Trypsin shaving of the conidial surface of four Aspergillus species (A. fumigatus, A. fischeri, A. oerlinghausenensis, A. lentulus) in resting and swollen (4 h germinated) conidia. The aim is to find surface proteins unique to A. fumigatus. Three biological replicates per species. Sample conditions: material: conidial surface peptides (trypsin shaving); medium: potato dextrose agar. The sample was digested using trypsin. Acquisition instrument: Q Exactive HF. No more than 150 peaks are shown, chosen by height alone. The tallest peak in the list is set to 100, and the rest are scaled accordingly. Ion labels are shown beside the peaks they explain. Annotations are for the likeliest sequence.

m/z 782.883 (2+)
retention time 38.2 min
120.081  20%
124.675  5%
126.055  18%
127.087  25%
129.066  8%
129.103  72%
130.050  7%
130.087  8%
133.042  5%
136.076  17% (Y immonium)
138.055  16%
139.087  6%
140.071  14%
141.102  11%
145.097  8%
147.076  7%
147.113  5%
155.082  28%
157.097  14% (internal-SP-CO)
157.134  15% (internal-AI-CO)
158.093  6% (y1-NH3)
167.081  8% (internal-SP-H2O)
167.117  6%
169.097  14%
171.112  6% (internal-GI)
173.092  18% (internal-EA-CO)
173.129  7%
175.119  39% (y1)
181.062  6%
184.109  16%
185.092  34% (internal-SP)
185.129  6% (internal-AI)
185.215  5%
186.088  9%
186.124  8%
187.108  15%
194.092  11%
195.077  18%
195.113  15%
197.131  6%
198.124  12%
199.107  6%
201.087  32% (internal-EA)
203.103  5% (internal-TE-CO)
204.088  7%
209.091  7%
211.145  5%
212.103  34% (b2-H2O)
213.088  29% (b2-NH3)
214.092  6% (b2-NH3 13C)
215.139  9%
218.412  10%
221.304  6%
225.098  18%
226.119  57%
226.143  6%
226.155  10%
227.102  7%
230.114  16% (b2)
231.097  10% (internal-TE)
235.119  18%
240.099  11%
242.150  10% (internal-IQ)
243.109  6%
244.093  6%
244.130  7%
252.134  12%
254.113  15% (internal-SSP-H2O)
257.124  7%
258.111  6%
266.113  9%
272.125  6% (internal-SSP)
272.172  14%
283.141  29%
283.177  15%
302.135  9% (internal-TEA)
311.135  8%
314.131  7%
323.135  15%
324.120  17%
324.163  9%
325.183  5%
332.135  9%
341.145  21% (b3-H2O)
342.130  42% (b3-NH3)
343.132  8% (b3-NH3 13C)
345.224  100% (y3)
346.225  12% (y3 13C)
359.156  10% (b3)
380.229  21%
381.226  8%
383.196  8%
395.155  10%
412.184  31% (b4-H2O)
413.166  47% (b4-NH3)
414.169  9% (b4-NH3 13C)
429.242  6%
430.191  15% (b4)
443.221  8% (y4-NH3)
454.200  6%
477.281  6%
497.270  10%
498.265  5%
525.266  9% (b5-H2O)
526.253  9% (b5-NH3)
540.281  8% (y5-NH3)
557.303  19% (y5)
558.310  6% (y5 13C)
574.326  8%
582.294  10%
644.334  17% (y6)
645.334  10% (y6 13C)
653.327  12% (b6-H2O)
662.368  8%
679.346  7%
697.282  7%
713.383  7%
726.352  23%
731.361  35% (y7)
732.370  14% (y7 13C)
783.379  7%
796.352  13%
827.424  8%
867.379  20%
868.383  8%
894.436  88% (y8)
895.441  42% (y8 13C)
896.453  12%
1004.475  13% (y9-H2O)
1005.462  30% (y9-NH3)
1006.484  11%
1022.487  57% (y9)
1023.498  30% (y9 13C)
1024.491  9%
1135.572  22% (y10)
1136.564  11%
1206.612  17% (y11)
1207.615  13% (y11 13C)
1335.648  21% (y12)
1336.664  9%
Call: QTEAIQYSSPDGIR (99%)
Chemical formula: C66H105N19O25
Explained intensity: 52%
Cleavages seen: 10 of 13
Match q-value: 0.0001
Neutral mass: 1563.751 Da
Termini: one end was not made by the enzyme